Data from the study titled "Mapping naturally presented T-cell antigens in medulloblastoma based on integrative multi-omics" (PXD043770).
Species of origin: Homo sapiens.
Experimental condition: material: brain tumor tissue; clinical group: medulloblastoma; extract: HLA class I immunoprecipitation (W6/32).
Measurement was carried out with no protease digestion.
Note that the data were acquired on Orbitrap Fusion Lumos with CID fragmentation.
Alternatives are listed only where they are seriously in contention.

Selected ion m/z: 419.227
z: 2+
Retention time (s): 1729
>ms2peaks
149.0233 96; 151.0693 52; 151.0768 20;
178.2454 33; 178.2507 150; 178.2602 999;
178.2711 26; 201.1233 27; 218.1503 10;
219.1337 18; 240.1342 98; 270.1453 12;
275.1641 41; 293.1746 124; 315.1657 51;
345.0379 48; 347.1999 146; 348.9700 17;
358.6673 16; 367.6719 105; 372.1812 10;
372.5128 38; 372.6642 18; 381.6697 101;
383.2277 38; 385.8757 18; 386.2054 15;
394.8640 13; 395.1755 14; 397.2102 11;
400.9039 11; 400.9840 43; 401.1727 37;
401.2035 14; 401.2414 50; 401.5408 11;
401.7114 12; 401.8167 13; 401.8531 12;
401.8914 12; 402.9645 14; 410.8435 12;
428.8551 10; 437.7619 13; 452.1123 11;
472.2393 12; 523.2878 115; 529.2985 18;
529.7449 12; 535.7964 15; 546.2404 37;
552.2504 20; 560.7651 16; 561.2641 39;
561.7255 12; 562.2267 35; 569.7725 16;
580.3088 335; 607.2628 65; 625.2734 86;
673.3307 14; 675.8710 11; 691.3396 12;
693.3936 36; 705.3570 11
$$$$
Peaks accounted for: 218.1503 = y2 | 523.2878 = y5 | 580.3088 = y6 | 693.3936 = y7 | 347.1999 = y7++ | 315.1657 = b4 | 691.3396 = b8 | 201.1233 = y2-NH3 | 240.1342 = b3-H2O | 673.3307 = b8-H2O
Top hit: GSIGGTFAK [very high]
Molecular formula: C37H60N10O12
Calculated mass: 836.4392 Da
Matched intensity: 24%
Bonds covered: 5 of 8
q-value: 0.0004
From protein: Lipoamide acyltransferase component of branched-chain alpha-keto acid dehydrogenase complex, mitochondrial (DBT, P11182)
Residues: 402-410